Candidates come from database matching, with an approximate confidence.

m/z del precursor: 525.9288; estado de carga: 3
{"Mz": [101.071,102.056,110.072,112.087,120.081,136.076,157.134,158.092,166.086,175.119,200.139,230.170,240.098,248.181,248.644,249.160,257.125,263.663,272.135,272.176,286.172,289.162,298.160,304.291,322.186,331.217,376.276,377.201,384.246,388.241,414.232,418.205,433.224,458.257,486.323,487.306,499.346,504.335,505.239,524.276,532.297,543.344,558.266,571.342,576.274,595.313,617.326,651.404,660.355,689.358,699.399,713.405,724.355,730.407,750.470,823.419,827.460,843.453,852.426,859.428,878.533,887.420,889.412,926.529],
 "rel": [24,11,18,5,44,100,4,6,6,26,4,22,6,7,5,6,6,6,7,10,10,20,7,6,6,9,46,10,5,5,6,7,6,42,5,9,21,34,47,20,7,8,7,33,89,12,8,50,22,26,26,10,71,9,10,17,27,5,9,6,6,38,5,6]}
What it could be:
- (tmt)-M(ox)FAEYLASENR - confident
Formula: C66[13C]4H107N16[15N]O22S
Theoretical neutral mass: 1574.7602 Da
Precursor mass error: +2.8 ppm
Backbone bonds with an ion: 10 of 10
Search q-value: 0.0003
Interpreted peaks:
y1 175.119
y2 289.162
y3 418.205
y4 505.239
y5 576.274
y6 689.358
y7 852.426
b1 377.201
b2 524.276
b3 595.313
b4 724.355
b5 887.420
y1-NH3 158.092
y2-NH3 272.135
y5-H2O 558.266
b4-CH4SO 660.355
b5-CH4SO 823.419
a5 859.428
imm E 102.056
imm R-NH3 112.087
imm F 120.081
imm Y 136.076
whole tag 230.170

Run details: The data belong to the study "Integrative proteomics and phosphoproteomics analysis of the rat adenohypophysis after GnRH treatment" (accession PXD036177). The sample was prepared from Rattus norvegicus. Digest: trypsin. Measured on Q Exactive HF (HCD).